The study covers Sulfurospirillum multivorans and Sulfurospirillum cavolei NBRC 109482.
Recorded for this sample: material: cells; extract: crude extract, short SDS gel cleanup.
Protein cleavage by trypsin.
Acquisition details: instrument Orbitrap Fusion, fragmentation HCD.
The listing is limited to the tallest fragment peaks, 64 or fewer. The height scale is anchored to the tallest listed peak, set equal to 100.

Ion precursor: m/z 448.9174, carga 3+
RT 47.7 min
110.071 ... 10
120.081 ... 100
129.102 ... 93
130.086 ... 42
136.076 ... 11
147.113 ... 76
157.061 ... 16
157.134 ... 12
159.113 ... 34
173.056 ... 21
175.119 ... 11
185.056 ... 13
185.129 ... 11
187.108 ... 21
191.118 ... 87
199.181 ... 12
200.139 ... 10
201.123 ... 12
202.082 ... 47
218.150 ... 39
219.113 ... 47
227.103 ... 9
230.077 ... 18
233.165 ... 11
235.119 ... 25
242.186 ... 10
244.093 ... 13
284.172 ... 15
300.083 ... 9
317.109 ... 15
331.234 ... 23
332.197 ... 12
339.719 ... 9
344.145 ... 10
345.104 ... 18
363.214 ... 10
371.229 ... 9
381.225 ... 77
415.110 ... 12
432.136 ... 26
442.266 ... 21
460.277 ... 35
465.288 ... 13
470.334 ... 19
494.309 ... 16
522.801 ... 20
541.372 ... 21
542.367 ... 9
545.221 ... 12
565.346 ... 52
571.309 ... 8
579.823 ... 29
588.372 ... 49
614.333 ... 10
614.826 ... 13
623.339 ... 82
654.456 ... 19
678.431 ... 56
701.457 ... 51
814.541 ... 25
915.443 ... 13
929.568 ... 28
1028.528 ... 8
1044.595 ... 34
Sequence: VSNDDLLKELAK [99%]
Elemental formula: C58H101N15O21 | Theoretical neutral mass: 1343.7296 Da | Cleavages seen: 11 of 11 | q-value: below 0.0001 | Protein: LabA-like regulatory protein (SMUL_1312, A0AA86DXZ2) | Protein positions: 164-175 | Protein's organism: Sulfurospirillum multivorans | Neutral mass: 1343.730 Da
Peak annotations: y1-H2O (129.102), y1-NH3 (130.086), y1 (147.113), a2 (159.113), b2 (187.108), y2-H2O (200.139), y2-NH3 (201.123), y2 (218.150), int(SND) (317.109), y3 (331.234), int(DDL) (344.145), int(NDD) (345.104), int(LKE) (371.229), int(SNDD) (432.136), y4-H2O (442.266), y4 (460.277), y8^2+ (465.288), y9^2+ (522.801), y10-NH3^2+ (571.309), y10^2+ (579.823), y5 (588.372), y11-H2O^2+ (614.333), y11-NH3^2+ (614.826), y11^2+ (623.339), y6 (701.457), y7 (814.541), y8 (929.568), y9 (1044.595)